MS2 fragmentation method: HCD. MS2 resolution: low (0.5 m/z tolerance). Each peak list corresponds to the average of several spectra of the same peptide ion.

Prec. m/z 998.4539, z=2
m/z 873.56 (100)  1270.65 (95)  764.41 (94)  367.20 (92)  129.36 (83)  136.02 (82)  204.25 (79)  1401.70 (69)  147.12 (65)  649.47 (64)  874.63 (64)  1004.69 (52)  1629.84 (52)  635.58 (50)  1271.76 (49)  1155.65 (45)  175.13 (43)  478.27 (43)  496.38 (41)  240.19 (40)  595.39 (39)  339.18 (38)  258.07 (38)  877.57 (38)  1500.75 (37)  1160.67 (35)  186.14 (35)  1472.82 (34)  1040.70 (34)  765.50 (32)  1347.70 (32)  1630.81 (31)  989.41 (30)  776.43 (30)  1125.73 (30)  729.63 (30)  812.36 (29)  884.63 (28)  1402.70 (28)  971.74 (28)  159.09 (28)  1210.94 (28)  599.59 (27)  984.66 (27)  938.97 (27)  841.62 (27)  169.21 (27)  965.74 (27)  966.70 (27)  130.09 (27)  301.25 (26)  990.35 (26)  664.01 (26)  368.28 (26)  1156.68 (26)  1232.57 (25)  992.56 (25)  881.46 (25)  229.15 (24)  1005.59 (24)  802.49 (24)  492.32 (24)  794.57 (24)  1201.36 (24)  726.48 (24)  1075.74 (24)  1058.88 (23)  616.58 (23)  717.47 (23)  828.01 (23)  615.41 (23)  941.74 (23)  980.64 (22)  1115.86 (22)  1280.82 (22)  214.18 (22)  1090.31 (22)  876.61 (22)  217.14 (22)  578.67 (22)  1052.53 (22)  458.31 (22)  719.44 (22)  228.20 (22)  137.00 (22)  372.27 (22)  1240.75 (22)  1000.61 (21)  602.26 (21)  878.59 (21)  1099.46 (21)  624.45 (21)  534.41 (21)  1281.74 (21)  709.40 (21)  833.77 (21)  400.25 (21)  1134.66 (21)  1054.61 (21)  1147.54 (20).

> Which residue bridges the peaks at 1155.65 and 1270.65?
The two peaks differ by 115.00; this matches aspartate (D), residue mass 115.03.

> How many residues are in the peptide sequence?
16 residues.

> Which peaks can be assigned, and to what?
mz,ion
147.12,y1 +K
204.25,y2 +G
367.20,y3 +Y
496.38,y4 +E
595.39,y5 +V
726.48,y6 +M
841.62,y7 +D
1232.57,y10 +IYD
1347.70,y11 +D
534.41,b4
649.47,b5 +D
764.41,b6 +D
877.57,b7 +I
1040.70,b8 +Y
1155.65,b9 +D
1270.65,b10 +D
1401.70,b11 +M
1500.75,b12 +V
1629.84,b13 +E
186.14,y2-H2O
709.40,y6-NH3
989.41,prec-H2O^2+
368.28,y3 isotope
765.50,b6 isotope
878.59,b7 isotope
1156.68,b9 isotope
1271.76,b10 isotope
1402.70,b11 isotope
1630.81,b13 isotope

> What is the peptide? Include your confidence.
YRTLDDIYDDMVEYGK - 99%